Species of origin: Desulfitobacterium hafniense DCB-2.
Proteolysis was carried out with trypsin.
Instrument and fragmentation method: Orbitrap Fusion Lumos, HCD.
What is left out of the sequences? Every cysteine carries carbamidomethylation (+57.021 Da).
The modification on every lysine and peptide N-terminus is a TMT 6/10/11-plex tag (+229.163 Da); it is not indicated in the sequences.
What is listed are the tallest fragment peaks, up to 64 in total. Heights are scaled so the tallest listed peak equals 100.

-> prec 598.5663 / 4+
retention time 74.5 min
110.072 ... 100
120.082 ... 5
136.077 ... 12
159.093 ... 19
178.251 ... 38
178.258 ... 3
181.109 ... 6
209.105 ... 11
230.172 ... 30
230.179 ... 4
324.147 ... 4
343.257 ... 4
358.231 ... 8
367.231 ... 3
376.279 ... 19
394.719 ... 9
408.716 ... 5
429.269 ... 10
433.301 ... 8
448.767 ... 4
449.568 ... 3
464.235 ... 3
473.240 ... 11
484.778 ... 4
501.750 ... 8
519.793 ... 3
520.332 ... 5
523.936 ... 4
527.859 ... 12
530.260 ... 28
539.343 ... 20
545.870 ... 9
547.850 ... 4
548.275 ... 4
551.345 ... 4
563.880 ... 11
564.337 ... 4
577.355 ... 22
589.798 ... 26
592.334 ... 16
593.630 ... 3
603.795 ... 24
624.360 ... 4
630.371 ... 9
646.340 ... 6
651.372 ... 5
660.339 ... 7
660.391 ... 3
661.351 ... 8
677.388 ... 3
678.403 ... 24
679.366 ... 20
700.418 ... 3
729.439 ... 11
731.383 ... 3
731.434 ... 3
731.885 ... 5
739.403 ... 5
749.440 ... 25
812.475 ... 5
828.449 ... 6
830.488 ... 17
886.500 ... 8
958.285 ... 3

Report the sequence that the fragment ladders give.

Precursor: m/z 598.5663; charge: 4+; neutral mass: 2390.236 Da.

The y-ion series, read from the C-terminus, with a start of 19.018 (water plus a proton):
y1 376.279: +357.261 = K(+229.16)
y2 433.301: +57.022 = G
y3 520.332: +87.031 = S
y4 577.355: +57.023 = G
y5 678.403: +101.048 = T
y6 749.440: +71.037 = A
y7 886.500: +137.060 = H
The last y ion falls 1504.74 short of MH+, which corresponds to an unassigned stretch

b series from the N-terminal end, starting value H+ (1.007):
b1 358.231: +357.224 = Q with the terminal +229.16
b2 429.269: +71.038 = A
b3 592.334: +163.065 = Y
b4 679.366: +87.032 = S

Given the precursor mass, the b ion at 679.366 and the y ion at 886.500 break bonds that are 826.38 apart: an unassigned stretch

The steps fix QAYS[826.38]HATGSGK, where a mass stands for residues that they leave open.

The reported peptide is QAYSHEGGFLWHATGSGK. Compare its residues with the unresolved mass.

Gap 826.38 -> HEGGFLW (826.376)
Its calculated mass is 2390.217 Da, and the precursor gives 2390.236.

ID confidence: 99%
What each peak is: Imm-H = 110.072; Imm-F = 120.082; Imm-Y = 136.077; Imm-W = 159.093; internal-HA-CO = 181.109; internal-HA = 209.105; whole tag = 230.172; internal-WH = 324.147; b1 = 358.231; y1 = 376.279; b5++ = 408.716; b2 = 429.269; y2 = 433.301; b6-H2O++ = 464.235; b6++ = 473.240; b7++ = 501.750; y3 = 520.332; b8++ = 530.260; b12+++ = 548.275; a3 = 564.337; y4 = 577.355; b3 = 592.334; b9++ = 603.795; a4 = 651.372; b10++ = 660.339; y5-H2O = 660.391; b4-H2O = 661.351; y5 = 678.403; b4 = 679.366; y6-H2O = 731.434; y6 = 749.440; y7 = 886.500